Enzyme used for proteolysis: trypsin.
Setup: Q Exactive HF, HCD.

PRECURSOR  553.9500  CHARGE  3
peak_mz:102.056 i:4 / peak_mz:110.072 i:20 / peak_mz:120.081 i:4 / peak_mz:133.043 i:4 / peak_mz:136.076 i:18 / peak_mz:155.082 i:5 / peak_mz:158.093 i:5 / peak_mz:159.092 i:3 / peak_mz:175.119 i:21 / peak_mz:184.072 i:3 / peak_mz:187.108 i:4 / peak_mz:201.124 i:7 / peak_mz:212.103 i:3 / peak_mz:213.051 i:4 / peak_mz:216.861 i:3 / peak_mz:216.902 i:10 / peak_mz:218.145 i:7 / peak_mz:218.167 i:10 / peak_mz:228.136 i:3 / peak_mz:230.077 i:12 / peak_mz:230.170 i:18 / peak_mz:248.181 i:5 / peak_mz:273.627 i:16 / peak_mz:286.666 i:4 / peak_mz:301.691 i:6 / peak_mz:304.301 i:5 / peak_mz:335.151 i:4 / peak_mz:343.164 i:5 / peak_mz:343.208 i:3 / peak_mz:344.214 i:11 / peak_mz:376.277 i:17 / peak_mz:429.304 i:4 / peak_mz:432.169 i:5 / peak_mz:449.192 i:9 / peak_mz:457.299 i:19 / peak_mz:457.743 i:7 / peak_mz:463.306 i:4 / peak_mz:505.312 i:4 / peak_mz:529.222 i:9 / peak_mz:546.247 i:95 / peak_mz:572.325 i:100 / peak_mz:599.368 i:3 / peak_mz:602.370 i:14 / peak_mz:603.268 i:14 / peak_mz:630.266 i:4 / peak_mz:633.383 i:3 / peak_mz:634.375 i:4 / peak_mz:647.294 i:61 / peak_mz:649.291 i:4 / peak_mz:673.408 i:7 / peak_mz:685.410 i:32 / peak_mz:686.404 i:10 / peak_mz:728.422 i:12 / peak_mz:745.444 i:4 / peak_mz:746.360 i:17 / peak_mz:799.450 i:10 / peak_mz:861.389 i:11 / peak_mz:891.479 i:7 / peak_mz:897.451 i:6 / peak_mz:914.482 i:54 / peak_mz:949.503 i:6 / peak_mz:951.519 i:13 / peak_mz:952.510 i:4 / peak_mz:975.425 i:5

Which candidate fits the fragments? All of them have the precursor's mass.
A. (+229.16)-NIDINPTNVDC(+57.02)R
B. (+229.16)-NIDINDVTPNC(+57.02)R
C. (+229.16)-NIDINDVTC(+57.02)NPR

(+229.16)-NIDINDVTPNC(+57.02)R, option B. A count of matched b and y ions gives 9 for A, 15 for B and 13 for C.

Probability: 0.99
Peak labels: y1 (175.119), y2 (335.151), y3 (449.192), y4 (546.247), y4 2+ (273.627), y5 (647.294), y6 (746.360), y7 (861.389), y8 (975.425), b1 (344.214), b2 (457.299), b3 (572.325), b4 (685.410), b5 (799.450), b6 (914.482), y1-NH3 (158.093), y3-NH3 (432.169), y4-NH3 (529.222), y5-NH3 (630.266), b6-NH3 (897.451), a2 (429.304), int VT (201.124), int PN (212.103), int IN (228.136), int ND (230.077), int DIN (343.164), imm. C(cam) (133.043), tag ion (230.170)